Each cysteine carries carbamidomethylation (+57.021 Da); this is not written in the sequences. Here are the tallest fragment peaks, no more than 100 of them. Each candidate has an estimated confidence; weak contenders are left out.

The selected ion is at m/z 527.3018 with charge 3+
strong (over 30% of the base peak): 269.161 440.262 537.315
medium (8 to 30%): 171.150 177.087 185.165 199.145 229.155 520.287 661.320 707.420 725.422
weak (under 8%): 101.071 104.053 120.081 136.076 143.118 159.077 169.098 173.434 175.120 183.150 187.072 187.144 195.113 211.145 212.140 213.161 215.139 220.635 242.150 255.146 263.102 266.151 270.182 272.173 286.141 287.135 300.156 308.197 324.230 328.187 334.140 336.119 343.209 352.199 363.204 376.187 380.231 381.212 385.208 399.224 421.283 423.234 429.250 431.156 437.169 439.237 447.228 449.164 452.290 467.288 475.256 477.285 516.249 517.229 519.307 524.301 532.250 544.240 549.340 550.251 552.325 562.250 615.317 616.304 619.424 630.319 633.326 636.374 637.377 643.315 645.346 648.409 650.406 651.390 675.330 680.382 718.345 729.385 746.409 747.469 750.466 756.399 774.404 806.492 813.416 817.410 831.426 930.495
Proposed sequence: VLGEFDLVGIPPAPR
Match confidence: almost certain
Intensity explained: 65%; Cleavages seen: 12 of 14; Neutral mass: 1578.884 Da; Order not shown by the fragments: V1-L2, F5-D6
Labelled peaks:
537.315  y5
440.262  y4
269.161  y5++
707.420  y7
185.165  a2
661.320  b6
520.287  y5-NH3
774.404  b7
220.635  y4++
308.197  internal-IPP
255.146  y2-NH3
213.161  b2
272.173  y2
120.081  imm. F
343.209  y3
643.315  b6-H2O
266.151  internal-PPA
381.212  b4-H2O
376.187  internal-FDL
806.492  y8
187.072  internal-GE
270.182  b3
650.406  y6
300.156  internal-LGE
746.409  a7
399.224  b4
475.256  internal-FDLV
175.120  y1
385.208  internal-DLVG
756.399  b7-H2O
930.495  b9
263.102  internal-FD
195.113  internal-PP
169.098  internal-PA
334.140  internal-GEF
159.077  internal-GE-CO
423.234  y4-NH3
363.204  internal-PPAP
328.187  internal-DLV
211.145  internal-IP
633.326  a6
447.228  internal-LGEF
183.150  internal-IP-CO

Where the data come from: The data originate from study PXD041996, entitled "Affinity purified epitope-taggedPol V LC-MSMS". The analysed material came from Arabidopsis thaliana. The protein sample was treated with trypsin for digestion. Instrument = Q Exactive; fragmentation = HCD.